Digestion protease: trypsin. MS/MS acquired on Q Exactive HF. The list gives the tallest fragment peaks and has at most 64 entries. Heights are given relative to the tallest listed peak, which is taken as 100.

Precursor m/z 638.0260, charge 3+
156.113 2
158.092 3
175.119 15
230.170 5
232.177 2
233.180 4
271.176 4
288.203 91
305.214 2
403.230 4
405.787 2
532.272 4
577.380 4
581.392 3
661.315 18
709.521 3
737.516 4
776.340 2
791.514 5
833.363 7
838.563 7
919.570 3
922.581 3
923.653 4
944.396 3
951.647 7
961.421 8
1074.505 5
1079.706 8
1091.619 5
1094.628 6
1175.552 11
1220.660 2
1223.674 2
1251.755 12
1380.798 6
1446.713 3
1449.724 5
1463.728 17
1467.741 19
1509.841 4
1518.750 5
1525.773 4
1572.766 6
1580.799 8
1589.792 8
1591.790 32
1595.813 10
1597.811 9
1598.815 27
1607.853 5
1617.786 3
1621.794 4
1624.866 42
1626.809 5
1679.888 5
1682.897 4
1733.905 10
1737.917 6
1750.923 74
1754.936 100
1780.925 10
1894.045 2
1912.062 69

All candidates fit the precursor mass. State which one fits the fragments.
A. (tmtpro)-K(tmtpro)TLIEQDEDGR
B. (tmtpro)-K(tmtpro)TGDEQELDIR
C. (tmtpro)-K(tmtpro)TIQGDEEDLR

(tmtpro)-K(tmtpro)TIQGDEEDLR (C).

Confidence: very strong, 99%
Fragment ions: 158.092 -> y1-NH3 | 175.119 -> y1 | 271.176 -> y2-NH3 | 288.203 -> y2 | 305.214 -> cleaved tag | 403.230 -> y3 | 532.272 -> y4 | 661.315 -> y5 | 709.521 -> a1 | 737.516 -> b1 | 776.340 -> y6 | 833.363 -> y7 | 838.563 -> b2 | 923.653 -> a3 | 944.396 -> y8-NH3 | 951.647 -> b3 | 961.421 -> y8 | 1074.505 -> y9 | 1079.706 -> b4 | 1175.552 -> y10 | 1251.755 -> b6 | 1380.798 -> b7 | 1509.841 -> b8 | 1607.853 -> b9-NH3 | 1624.866 -> b9 | 1912.062 -> prec